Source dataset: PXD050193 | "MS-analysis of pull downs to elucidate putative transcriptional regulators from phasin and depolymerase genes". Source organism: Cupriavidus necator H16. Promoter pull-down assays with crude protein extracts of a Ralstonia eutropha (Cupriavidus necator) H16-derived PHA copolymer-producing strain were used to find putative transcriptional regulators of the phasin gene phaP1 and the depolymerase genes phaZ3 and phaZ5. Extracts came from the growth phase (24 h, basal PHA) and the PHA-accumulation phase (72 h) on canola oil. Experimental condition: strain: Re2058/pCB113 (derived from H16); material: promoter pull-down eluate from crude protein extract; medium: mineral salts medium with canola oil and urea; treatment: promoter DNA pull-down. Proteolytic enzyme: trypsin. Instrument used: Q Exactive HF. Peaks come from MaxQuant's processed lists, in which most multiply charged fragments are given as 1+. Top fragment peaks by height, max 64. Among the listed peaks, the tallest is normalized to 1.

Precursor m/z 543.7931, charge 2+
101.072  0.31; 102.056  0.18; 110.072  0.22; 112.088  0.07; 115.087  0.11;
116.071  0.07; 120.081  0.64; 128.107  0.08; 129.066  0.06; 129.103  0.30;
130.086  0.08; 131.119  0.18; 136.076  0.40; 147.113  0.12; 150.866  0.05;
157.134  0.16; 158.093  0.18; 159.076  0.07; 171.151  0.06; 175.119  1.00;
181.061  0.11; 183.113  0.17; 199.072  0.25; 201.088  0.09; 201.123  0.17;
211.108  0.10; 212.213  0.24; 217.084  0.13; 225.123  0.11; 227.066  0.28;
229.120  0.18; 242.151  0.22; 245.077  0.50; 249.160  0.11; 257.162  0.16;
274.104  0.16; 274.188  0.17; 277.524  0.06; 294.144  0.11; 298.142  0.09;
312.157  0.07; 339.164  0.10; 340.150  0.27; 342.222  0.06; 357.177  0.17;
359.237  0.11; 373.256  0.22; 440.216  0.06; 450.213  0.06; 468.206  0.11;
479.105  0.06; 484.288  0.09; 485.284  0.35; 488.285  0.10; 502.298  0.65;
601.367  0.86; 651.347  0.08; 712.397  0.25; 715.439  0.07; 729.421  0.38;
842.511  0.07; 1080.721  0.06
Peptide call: EDLQVEVVR
Estimated probability: 0.99
Modified residues: none
Precursor mass error: -0.0 ppm
Explained intensity: 55%
Backbone bonds with an ion: 7 of 8
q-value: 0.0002
Neutral mass: 1085.572 Da
Order not shown by the fragments: E1-D2
What each peak is:
101.072  imm. Q
102.056  a1+
112.088  imm. R-NH3
158.093  y1-NH3+
175.119  y1+
201.123  internal-DL-CO
217.084  a2+
227.066  b2-H2O+
229.120  internal-DL
242.151  internal-LQ
245.077  b2+
257.162  y2-NH3+
274.188  y2+
340.150  b3-H2O+
357.177  internal-DLQ
373.256  y3+
468.206  b4-H2O+
484.288  y4-H2O+
502.298  y4+
601.367  y5+
712.397  y6-NH3+
729.421  y6+
842.511  y7+